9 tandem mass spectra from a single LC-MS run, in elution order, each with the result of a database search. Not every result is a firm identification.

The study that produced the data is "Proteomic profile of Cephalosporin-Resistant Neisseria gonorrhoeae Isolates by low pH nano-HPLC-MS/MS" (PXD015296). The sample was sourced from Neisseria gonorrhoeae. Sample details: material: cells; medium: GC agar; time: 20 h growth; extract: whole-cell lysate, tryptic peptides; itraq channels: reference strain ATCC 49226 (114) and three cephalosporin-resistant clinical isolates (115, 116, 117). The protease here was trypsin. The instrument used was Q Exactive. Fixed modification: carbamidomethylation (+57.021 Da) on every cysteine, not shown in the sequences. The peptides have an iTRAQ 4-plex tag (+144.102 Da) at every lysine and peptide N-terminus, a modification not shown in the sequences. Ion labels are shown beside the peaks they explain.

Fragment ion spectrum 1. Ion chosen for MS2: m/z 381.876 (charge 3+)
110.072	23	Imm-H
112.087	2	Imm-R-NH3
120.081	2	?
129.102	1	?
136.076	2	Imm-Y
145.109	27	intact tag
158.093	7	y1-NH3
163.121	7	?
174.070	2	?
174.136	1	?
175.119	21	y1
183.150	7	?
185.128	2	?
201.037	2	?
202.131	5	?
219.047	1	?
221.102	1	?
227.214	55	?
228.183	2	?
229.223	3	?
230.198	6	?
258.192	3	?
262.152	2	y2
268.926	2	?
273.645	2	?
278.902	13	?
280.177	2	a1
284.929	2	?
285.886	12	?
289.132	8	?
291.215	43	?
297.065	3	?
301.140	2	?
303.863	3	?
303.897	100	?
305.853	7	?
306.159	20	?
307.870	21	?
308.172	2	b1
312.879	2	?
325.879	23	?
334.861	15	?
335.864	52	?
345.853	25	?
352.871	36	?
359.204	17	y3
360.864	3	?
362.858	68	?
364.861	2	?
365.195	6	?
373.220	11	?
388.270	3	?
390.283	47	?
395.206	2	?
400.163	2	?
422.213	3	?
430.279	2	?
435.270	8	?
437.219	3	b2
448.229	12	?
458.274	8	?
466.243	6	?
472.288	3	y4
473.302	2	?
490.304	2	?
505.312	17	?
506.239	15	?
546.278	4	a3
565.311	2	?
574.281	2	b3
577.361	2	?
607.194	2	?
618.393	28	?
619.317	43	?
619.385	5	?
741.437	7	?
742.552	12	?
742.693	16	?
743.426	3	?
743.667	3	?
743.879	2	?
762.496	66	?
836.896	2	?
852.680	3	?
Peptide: YEHPLPSR with an M+1 precursor (confidence 75%)

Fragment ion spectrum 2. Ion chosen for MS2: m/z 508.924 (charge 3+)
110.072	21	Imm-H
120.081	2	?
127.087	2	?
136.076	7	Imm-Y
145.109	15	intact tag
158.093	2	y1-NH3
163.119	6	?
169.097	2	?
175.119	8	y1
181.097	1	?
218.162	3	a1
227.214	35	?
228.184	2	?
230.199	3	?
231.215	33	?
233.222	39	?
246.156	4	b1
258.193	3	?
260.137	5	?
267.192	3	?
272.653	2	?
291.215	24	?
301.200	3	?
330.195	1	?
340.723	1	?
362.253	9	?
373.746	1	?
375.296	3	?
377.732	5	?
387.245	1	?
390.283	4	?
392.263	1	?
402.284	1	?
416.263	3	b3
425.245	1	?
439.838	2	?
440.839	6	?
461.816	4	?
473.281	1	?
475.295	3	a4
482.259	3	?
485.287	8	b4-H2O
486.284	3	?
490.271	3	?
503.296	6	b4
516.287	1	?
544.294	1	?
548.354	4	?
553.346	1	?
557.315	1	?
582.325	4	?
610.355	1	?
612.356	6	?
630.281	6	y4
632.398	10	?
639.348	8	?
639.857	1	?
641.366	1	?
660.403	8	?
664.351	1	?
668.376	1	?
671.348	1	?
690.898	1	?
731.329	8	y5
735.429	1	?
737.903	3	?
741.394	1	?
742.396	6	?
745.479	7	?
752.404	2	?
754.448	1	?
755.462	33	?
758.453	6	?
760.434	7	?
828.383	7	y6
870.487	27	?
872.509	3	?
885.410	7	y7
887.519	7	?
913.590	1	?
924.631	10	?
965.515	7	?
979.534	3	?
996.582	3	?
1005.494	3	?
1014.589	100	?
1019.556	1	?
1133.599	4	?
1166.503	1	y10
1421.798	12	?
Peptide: TIGSHGPTYYER (confidence 90%)
PTMs: only the fixed ones | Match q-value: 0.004

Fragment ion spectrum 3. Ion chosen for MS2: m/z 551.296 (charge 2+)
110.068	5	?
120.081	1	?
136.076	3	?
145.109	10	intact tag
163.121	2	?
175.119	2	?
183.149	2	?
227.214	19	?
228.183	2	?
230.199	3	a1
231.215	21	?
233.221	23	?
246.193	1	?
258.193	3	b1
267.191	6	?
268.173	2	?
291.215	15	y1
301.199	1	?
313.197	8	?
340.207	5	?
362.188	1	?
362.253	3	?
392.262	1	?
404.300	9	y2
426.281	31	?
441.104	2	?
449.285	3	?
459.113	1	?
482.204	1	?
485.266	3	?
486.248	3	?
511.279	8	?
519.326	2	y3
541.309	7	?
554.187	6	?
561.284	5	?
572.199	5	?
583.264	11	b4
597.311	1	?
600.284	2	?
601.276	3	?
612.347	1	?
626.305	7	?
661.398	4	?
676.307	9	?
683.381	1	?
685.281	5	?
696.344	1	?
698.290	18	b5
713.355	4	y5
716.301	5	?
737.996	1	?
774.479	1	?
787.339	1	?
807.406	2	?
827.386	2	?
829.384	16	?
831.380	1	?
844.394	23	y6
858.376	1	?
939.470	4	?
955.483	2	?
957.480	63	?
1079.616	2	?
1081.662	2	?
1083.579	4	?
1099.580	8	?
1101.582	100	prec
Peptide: IMGDDIK plus a sodium ion in place of a proton (+21.982 Da), site not determined (confidence 90%)

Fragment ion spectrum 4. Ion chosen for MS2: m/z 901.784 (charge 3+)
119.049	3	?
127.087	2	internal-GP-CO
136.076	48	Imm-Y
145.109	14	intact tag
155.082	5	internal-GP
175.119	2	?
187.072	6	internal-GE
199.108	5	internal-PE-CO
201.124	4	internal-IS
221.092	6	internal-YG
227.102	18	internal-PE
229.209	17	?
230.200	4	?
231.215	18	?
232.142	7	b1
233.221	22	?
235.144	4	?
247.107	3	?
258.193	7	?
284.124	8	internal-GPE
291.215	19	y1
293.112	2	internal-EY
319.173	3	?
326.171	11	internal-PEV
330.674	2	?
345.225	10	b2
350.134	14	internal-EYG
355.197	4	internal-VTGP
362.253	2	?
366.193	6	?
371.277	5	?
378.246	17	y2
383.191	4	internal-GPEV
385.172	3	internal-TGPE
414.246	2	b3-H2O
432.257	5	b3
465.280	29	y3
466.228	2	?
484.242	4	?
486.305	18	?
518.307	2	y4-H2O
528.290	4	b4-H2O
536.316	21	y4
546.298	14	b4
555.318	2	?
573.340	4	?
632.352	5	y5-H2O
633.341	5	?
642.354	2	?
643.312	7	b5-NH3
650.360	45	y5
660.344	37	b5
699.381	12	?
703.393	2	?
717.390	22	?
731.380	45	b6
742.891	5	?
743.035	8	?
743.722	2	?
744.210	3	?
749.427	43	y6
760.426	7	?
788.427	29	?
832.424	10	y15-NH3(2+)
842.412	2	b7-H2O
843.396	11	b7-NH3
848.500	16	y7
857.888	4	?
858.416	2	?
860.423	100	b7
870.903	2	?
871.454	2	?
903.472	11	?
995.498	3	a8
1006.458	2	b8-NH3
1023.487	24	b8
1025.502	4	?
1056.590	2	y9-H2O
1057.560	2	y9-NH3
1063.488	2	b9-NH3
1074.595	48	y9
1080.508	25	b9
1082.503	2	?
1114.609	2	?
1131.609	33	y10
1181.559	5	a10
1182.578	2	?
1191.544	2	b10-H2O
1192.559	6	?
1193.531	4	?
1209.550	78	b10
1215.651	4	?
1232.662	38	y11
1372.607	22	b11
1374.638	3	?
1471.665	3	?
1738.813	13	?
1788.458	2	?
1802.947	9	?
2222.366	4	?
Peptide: SISNNAEYGEYVTGPEVVNASSK (confidence 99%)
PTMs: only the fixed ones | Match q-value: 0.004

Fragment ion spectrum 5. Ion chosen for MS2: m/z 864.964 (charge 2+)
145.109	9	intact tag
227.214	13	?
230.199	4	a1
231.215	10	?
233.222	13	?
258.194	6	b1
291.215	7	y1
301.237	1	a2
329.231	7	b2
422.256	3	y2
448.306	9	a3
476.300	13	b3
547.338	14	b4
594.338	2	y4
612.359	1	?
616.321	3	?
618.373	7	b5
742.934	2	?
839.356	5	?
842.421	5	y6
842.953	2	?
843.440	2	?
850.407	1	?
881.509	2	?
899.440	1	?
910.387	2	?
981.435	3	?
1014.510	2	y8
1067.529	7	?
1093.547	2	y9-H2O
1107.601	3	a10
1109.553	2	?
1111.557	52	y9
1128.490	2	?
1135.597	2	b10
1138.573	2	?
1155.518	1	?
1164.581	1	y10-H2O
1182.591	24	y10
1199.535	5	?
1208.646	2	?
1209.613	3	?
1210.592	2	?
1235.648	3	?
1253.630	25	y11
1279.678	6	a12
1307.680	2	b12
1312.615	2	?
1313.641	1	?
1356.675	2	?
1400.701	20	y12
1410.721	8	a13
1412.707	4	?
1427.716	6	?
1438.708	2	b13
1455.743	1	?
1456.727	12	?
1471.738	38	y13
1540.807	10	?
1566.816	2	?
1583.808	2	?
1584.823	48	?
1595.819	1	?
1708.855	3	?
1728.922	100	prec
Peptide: IAFAAPATPETAMK, carrying a sodium ion in place of a proton (+21.982 Da) at an undetermined site (confidence 90%)

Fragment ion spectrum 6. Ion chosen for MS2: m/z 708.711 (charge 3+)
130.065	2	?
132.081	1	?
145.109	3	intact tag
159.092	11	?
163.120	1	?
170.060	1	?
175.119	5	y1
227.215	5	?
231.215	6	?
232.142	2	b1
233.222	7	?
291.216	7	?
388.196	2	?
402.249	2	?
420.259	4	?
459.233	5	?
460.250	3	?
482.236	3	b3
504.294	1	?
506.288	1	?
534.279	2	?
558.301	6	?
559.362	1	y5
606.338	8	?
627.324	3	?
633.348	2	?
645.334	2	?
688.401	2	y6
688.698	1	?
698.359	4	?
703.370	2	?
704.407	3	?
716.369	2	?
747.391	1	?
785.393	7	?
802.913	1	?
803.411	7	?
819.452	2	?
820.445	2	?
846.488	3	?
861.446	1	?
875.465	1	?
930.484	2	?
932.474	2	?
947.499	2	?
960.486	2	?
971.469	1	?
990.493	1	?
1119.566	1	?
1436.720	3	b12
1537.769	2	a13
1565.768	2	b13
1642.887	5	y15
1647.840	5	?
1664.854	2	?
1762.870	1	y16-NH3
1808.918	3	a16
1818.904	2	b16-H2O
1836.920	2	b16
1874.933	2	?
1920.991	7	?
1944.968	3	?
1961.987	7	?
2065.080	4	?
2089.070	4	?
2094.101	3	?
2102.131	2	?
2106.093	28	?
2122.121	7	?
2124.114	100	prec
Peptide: SIDAASLNNLRDELASIR with a sodium ion in place of a proton (+21.982 Da); the site is not settled (confidence 40%)

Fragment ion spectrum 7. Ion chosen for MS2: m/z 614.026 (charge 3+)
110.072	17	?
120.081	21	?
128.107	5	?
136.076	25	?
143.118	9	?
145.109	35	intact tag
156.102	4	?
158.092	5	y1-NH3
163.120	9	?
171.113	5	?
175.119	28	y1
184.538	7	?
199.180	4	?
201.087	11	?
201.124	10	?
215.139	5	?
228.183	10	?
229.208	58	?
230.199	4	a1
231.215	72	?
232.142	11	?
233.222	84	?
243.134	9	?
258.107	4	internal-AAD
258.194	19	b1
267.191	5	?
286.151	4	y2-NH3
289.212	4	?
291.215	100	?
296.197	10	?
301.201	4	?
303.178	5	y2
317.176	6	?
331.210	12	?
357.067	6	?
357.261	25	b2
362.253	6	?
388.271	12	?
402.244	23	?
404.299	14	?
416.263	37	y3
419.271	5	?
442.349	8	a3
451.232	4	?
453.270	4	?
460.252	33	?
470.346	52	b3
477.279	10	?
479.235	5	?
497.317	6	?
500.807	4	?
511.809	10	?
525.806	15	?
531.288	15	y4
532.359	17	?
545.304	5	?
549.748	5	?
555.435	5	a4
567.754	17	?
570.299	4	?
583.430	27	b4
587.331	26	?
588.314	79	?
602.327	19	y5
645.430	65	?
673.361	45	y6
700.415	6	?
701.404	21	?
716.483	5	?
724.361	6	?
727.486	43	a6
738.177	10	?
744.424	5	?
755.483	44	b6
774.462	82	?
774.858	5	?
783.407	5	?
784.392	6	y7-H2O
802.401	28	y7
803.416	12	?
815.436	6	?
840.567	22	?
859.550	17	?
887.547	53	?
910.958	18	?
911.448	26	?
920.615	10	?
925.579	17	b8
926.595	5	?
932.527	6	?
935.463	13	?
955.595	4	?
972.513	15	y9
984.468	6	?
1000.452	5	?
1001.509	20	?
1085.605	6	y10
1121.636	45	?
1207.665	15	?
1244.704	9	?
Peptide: LVLLN[Deamidated]GLGLEAADIQR (confidence 90%)
PTMs: deamidation on N5

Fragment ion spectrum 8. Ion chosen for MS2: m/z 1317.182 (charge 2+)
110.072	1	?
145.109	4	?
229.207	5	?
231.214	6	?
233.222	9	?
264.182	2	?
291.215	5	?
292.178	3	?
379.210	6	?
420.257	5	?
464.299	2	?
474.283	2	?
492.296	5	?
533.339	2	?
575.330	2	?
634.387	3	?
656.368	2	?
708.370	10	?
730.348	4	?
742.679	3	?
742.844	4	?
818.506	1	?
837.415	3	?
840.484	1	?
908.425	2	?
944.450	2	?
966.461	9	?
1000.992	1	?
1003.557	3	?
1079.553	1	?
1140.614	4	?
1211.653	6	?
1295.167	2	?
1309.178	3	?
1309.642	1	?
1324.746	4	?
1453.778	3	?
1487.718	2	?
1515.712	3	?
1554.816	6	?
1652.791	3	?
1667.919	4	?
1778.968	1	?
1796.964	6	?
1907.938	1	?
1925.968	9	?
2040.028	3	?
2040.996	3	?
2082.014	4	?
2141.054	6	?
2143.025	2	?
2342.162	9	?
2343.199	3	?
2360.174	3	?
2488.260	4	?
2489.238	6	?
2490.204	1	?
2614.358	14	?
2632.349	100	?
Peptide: unknown

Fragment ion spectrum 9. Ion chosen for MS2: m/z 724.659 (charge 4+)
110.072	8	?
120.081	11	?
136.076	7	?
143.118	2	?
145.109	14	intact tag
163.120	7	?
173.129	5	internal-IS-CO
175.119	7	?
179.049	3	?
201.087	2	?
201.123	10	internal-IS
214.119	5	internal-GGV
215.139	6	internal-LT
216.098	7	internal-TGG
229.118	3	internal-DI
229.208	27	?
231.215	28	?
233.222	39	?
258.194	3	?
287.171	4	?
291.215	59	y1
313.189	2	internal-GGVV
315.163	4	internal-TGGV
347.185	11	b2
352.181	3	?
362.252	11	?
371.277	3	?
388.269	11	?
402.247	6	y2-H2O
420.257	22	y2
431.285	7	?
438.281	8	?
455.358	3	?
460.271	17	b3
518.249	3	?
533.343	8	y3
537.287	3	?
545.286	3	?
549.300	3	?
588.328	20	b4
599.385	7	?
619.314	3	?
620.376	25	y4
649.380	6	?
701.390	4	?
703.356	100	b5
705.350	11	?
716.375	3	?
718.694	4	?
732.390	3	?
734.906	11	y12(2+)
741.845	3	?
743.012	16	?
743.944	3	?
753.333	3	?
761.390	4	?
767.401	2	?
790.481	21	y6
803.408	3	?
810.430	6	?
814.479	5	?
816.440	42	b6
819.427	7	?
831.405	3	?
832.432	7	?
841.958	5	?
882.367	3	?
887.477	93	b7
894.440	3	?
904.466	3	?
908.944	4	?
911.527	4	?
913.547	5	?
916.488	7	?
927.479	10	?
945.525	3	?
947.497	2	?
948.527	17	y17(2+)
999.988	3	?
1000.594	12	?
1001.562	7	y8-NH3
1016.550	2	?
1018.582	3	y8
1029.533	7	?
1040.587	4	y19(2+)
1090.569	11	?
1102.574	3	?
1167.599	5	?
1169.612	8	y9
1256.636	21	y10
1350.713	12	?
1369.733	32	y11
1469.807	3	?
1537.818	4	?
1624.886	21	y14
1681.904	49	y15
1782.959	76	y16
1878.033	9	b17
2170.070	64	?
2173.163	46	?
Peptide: AMLQDIAILTGGVVISEEVGLSLEK and a sodium ion in place of a proton (+21.982 Da), position not fixed by the fragments (confidence 90%)